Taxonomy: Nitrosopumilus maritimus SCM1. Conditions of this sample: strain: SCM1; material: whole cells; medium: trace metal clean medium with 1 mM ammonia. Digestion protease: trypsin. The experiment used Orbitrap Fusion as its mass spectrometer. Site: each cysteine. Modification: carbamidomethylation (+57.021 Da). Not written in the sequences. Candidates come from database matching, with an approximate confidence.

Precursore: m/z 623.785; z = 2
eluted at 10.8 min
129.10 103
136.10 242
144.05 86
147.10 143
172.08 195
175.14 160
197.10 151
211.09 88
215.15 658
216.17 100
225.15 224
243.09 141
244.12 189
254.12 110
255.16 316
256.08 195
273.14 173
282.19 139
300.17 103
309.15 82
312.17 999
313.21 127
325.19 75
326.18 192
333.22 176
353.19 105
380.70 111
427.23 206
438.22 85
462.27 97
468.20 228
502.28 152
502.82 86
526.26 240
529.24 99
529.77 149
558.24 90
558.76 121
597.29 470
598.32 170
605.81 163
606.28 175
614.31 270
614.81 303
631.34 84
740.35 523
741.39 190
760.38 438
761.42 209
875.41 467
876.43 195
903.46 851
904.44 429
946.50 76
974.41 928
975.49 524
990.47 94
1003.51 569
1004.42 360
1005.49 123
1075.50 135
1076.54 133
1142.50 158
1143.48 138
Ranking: {"NGTAYDYESVK": "90%"}
Formula: C54H79N13O21
Calculated monoisotopic mass: 1245.5513 Da
Share of listed intensity explained: 8%
Bonds covered: 4 of 10
Organism: Nitrosopumilus maritimus
Labelled peaks: 129.10 = y1-18, 333.22 = y3, 462.27 = y4, 529.24 = y9-18^2, 558.24 = y10-17^2, 740.35 = y6, 1075.50 = y9